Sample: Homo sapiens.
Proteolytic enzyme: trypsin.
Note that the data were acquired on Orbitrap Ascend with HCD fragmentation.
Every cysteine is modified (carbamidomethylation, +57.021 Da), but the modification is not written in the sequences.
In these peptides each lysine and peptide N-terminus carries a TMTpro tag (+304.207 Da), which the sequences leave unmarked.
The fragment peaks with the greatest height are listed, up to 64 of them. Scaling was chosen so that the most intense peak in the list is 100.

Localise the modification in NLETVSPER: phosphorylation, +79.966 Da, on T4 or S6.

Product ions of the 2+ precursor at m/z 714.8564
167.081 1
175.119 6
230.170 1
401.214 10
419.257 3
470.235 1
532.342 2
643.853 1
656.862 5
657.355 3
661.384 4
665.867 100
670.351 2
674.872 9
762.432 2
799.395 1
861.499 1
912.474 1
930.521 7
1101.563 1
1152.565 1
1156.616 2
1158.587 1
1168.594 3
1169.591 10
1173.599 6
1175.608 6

Site = S6; peptide = NLETVS[Phospho]PER. There is a fit between b_4 at 762.432 and b_5 at 861.499 and S6, and none between b_4 at 762.432 and b_5 at 861.499 and T4.

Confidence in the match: near certain, 99%
Annotation:
| m/z | ion |
|---|---|
| 175.119 | y_1 |
| 401.214 | y_3 |
| 419.257 | b_1 |
| 470.235 | y_4-H3PO4 |
| 532.342 | b_2 |
| 661.384 | b_3 |
| 665.867 | precursor-H3PO4(2+) |
| 670.351 | y_6-H3PO4 |
| 762.432 | b_4 |
| 799.395 | y_7-H3PO4 |
| 861.499 | b_5 |
| 912.474 | y_8-H3PO4 |
| 930.521 | b_6-H3PO4 |
| 1156.616 | b_8-H3PO4 |